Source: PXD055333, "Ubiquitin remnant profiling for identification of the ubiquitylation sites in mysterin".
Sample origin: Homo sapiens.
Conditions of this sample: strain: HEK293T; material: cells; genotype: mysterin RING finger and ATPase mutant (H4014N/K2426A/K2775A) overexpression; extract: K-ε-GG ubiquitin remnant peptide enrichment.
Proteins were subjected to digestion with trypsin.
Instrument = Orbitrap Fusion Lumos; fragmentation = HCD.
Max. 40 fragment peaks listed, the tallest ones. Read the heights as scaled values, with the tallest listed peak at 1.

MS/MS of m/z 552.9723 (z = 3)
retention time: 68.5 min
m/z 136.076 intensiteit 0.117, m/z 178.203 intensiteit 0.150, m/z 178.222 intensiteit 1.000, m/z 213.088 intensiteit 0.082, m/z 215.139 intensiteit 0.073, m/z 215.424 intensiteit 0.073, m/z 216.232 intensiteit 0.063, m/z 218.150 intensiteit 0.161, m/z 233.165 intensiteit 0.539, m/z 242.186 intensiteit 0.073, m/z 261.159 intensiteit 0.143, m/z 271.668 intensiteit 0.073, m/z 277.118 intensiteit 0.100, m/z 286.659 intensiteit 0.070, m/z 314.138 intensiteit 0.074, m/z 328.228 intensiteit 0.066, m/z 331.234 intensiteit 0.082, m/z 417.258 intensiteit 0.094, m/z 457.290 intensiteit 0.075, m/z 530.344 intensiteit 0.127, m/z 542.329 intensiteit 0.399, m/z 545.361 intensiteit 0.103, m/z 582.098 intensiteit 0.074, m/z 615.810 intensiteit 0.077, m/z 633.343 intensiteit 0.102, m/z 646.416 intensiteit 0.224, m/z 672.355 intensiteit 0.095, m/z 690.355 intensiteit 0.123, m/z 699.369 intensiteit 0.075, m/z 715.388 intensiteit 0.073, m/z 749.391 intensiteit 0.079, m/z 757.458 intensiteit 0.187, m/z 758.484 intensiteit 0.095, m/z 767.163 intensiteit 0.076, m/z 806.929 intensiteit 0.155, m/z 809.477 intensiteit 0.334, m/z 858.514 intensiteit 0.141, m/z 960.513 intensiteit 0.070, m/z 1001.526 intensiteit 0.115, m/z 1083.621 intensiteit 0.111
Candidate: QNLESNLTNLIK[GG]R
Estimated probability: 90%
Mods: a diglycine remnant of ubiquitin on K12
Elemental formula: C69H121N23O24
Monoisotopic mass: 1655.8955 Da
Order not fixed by the main ion series: Q1-L7, N9-L10, K12-R13
Ion assignments:
m/z 136.076 intensiteit 0.117 (unknown), m/z 178.203 intensiteit 0.150 (unknown), m/z 178.222 intensiteit 1.000 (unknown), m/z 213.088 intensiteit 0.082 (unknown), m/z 215.139 intensiteit 0.073 (unknown), m/z 215.424 intensiteit 0.073 (unknown), m/z 216.232 intensiteit 0.063 (unknown), m/z 218.150 intensiteit 0.161 (unknown), m/z 233.165 intensiteit 0.539 (unknown), m/z 242.186 intensiteit 0.073 (unknown), m/z 261.159 intensiteit 0.143 (unknown), m/z 271.668 intensiteit 0.073 (unknown), m/z 277.118 intensiteit 0.100 (unknown), m/z 286.659 intensiteit 0.070 (unknown), m/z 314.138 intensiteit 0.074 (unknown), m/z 328.228 intensiteit 0.066 (unknown), m/z 331.234 intensiteit 0.082 (unknown), m/z 417.258 intensiteit 0.094 (y2), m/z 457.290 intensiteit 0.075 (unknown), m/z 530.344 intensiteit 0.127 (y3), m/z 542.329 intensiteit 0.399 (unknown), m/z 545.361 intensiteit 0.103 (unknown), m/z 582.098 intensiteit 0.074 (unknown), m/z 615.810 intensiteit 0.077 (unknown), m/z 633.343 intensiteit 0.102 (unknown), m/z 646.416 intensiteit 0.224 (unknown), m/z 672.355 intensiteit 0.095 (unknown), m/z 690.355 intensiteit 0.123 (unknown), m/z 699.369 intensiteit 0.075 (unknown), m/z 715.388 intensiteit 0.073 (unknown), m/z 749.391 intensiteit 0.079 (unknown), m/z 757.458 intensiteit 0.187 (y5), m/z 758.484 intensiteit 0.095 (unknown), m/z 767.163 intensiteit 0.076 (unknown), m/z 806.929 intensiteit 0.155 (unknown), m/z 809.477 intensiteit 0.334 (unknown), m/z 858.514 intensiteit 0.141 (y6), m/z 960.513 intensiteit 0.070 (unknown), m/z 1001.526 intensiteit 0.115 (unknown), m/z 1083.621 intensiteit 0.111 (unknown)